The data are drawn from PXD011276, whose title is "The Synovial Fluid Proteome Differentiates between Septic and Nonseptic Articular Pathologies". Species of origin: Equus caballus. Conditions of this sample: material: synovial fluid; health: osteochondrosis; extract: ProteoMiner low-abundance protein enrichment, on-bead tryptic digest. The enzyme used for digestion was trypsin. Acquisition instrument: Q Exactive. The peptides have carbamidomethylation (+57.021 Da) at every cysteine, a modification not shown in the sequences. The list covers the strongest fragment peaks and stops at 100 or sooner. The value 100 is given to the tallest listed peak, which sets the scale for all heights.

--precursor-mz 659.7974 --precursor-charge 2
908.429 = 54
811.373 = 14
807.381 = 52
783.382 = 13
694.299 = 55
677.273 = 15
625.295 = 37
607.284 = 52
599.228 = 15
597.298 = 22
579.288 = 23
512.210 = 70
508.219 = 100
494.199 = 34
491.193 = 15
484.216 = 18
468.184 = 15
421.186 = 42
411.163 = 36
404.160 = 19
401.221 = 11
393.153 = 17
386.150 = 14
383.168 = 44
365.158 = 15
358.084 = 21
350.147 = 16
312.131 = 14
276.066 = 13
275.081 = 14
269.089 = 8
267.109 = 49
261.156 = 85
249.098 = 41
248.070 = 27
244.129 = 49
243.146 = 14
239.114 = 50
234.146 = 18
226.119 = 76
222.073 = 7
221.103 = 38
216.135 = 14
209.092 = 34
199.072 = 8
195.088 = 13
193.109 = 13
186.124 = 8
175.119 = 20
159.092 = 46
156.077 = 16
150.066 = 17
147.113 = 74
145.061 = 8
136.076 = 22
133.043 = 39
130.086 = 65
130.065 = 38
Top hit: GSEHTLWSCNK, 0.99
Monoisotopic mass: 1317.5772 Da | Matched intensity: 74% | Backbone bonds with an ion: 8 of 10 | Source protein: Macrophage receptor with collagenous structure (MARCO, A0A3Q2I6Q7) | Location: 427-437 | Organism: Equus caballus | Observed mass: 1317.580 Da | Residues the ladder does not order: G1-S2, E3-H4
Matched peaks:
y1-NH3 130.09
Imm-C(cam) 133.04
b2 145.06
y1 147.11
Imm-W 159.09
int. HT-H2O 221.10
int. HT 239.11
y2-H2O 243.15
y2-NH3 244.13
int. SC 248.07
int. EH-H2O 249.10
y2 261.16
int. EH 267.11
int. CN 275.08
a4 383.17
b4-H2O 393.15
int. TLW 401.22
y3-NH3 404.16
b4 411.16
y3 421.19
a5 484.22
y4-NH3 491.19
b5-H2O 494.20
y4 508.22
b5 512.21
a6 597.30
b6-H2O 607.28
b6 625.30
y5-NH3 677.27
y5 694.30
a7 783.38
y6 807.38
b7 811.37
y7 908.43